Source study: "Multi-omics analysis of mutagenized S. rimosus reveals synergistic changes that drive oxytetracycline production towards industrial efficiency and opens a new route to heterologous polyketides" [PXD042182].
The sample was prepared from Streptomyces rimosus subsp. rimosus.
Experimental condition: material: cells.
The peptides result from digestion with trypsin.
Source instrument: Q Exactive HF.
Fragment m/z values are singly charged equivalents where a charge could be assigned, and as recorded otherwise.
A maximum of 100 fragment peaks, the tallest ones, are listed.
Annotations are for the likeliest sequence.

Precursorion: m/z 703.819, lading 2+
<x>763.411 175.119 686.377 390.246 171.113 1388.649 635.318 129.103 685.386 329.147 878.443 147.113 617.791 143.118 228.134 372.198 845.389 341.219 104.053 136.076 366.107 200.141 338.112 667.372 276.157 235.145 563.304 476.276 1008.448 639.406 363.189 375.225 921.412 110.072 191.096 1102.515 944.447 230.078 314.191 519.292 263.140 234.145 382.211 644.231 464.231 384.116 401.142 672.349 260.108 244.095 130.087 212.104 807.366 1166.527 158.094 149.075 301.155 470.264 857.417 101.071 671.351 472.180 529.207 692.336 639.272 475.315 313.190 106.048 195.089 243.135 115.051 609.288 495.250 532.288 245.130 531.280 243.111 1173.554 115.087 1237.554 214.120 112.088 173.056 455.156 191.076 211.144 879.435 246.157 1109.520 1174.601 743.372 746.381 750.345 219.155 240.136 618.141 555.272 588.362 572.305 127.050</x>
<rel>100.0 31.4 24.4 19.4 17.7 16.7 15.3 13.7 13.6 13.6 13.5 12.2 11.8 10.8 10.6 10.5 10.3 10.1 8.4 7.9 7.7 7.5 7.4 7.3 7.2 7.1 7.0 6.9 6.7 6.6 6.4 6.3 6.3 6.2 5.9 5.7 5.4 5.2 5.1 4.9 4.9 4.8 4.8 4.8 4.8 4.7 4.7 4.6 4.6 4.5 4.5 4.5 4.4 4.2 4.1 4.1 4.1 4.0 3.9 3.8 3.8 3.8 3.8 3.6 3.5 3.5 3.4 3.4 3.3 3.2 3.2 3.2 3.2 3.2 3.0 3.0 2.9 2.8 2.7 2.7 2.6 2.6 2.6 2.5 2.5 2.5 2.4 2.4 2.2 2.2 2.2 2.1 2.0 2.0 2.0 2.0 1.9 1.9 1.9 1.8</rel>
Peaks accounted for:
m/z 763.41: y6+
m/z 390.25: y3+
m/z 129.10: y1-H2O+
m/z 878.44: y7+
m/z 147.11: y1+
m/z 617.79: y11++
m/z 1102.52: y9-H2O+
m/z 230.08: b3+
m/z 519.29: y4+
m/z 382.21: y6++
m/z 644.23: b7+
m/z 384.12: b5-NH3+
m/z 401.14: b5+
m/z 130.09: y1-NH3+
m/z 101.07: immonium Q
m/z 529.21: b6+
m/z 609.29: y11-NH3++
m/z 112.09: immonium R-NH3
m/z 173.06: b2+
m/z 746.38: y6-NH3+
Best hit: GDGGNQDPFESRK
Conf.: 0.99
Not ruled out: none
Modified residues: none; Formula: C57H87N19O23; Matched intensity: 33%; Bond coverage: 8 of 12